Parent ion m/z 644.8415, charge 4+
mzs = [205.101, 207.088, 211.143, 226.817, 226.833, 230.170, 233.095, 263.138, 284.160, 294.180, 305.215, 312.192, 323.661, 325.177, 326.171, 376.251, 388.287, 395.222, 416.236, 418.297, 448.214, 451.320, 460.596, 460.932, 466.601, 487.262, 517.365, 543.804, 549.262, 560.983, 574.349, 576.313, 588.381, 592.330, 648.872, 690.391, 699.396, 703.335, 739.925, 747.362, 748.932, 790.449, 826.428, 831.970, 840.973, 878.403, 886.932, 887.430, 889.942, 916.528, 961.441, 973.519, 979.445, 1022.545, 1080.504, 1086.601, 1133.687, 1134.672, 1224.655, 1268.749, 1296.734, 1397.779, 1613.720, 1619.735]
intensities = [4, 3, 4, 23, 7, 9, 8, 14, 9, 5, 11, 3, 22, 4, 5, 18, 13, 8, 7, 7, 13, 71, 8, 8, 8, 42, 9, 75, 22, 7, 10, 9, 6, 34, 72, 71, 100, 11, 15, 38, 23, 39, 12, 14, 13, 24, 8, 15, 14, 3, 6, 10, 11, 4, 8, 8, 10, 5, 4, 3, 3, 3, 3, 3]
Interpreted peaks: 448.21 y4 | 549.26 y5 +T | 323.66 y6 2+ +P | 747.36 y7 +T | 878.40 y8 +M | 979.45 y9 +T | 1080.50 y10 +T | 973.52 b5 | 487.26 b5 2+ | 325.18 b5 3+ | 1086.60 b6 +L | 543.80 b6 2+ | 592.33 b7 2+ +P | 395.22 b7 3+ | 1296.73 b8 +I | 648.87 b8 2+ | 1397.78 b9 +T | 699.40 b9 2+ | 466.60 b9 3+ | 748.93 b10 2+ +V | 961.44 y9-H2O | 690.39 b9-H2O 2+ | 739.93 b10-H2O 2+ | 790.45 b11-H2O 2+ | 840.97 b12-H2O 2+ | 1268.75 a8 | 205.10 internal-TM-CO | 211.14 internal-LP | 233.10 internal-TM | 294.18 internal-PIT-H2O | 312.19 internal-PIT | 326.17 internal-PDL | 305.22 cleaved tag
Sequence: (+304.21)-HRYPDLPITVTTMTPTGSER 0.99
Modifications: a TMTpro tag on the N-terminus
Share of listed intensity explained: 67%
Bonds covered: 12 of 19
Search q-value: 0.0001
Precursor neutral mass: 2575.337 Da

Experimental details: Digested with trypsin. The instrument used was Orbitrap Fusion Lumos.